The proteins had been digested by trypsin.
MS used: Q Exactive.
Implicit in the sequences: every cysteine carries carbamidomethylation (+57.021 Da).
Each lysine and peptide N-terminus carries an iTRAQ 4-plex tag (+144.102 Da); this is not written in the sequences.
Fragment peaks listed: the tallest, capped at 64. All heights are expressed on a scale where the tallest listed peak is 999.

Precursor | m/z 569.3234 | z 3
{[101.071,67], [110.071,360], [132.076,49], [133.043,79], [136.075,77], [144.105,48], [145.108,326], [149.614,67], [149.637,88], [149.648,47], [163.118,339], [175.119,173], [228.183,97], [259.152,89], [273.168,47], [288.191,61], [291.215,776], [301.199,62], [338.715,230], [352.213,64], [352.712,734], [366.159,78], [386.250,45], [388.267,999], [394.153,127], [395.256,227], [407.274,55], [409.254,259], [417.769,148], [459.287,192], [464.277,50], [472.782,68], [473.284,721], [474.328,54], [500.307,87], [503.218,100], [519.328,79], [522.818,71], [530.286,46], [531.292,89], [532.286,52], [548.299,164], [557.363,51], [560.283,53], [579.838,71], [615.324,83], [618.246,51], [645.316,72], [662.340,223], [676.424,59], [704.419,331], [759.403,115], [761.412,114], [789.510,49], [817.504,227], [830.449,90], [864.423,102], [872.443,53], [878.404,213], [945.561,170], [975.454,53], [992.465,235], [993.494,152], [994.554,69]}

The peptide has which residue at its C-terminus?
Lysine, symbol K.

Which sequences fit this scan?
GKTEIQVNCPK
Estimated confidence: 0.99

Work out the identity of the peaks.
Imm-Q 101.071; Imm-C(cam) 133.043; whole tag 145.108; b3^2+ 288.191; y1 291.215; b4^2+ 352.712; y2 388.267; b5^2+ 409.254; b6-H2O^2+ 464.277; b6^2+ 473.284; b2 474.328; b7^2+ 522.818; y3-H2O 530.286; y3 548.299; b3-H2O 557.363; b8^2+ 579.838; y4-NH3 645.316; y4 662.340; a4 676.424; b4 704.419; y5 761.412; a5 789.510; b5 817.504; y6-NH3 872.443; b6 945.561